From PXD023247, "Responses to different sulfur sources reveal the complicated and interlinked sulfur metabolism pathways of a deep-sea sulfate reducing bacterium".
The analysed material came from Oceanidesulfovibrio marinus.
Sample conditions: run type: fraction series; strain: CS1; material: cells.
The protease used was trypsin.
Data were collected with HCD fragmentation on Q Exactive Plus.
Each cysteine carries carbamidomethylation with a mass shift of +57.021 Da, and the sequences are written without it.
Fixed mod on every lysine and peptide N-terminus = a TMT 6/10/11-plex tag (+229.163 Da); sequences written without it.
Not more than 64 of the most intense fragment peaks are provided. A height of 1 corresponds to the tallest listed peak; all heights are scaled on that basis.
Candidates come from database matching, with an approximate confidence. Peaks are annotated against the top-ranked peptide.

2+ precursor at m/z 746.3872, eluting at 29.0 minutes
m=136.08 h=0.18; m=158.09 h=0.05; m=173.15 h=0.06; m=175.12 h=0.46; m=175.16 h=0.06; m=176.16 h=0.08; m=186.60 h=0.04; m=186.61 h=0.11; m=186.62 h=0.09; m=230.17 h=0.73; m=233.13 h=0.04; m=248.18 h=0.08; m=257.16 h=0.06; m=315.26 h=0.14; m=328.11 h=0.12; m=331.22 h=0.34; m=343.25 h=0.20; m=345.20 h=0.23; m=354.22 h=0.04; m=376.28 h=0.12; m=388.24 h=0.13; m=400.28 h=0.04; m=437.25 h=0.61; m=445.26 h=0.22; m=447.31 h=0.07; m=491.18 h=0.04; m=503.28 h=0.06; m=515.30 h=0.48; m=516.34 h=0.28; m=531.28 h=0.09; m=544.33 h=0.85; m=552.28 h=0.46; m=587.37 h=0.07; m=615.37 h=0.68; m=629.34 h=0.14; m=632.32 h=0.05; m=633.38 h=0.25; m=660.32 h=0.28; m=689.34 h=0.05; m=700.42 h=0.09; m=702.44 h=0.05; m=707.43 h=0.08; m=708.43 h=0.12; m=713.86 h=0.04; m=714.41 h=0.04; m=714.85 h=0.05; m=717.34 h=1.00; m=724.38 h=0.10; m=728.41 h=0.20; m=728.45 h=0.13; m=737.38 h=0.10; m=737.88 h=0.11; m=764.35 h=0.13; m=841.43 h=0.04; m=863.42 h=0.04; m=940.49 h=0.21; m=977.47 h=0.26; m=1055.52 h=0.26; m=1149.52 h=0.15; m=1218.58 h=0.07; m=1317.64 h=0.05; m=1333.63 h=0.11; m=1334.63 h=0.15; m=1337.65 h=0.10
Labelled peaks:
  230.17 whole tag
  437.25 y3
  515.30 b3
  175.12 y1
  552.28 y4
  977.47 y8
  1055.52 b8
  940.49 b7
  343.25 b1
  728.41 b5
  136.08 Imm-Y
  1149.52 y10
  315.26 a1
  629.34 b4
  764.35 y6
  328.11 int. PDD
  737.88 parent-NH3++
  737.38 parent-H2O++
  700.42 a5
  1218.58 b9
  257.16 y2-NH3
  1317.64 b10
  158.09 y1-NH3
  863.42 y7
  491.18 int. PDDY
  400.28 b2
ID: IGDNVPDDYVR
Estimated probability: 0.99
Mods: only the fixed ones
Chemical formula: C62[13C]4H103N16[15N]O22
Theoretical neutral mass: 1490.7568 Da
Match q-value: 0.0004
Species: Oceanidesulfovibrio marinus
Peptide ends: one end was not made by the enzyme
Order taken from the database: P6-D7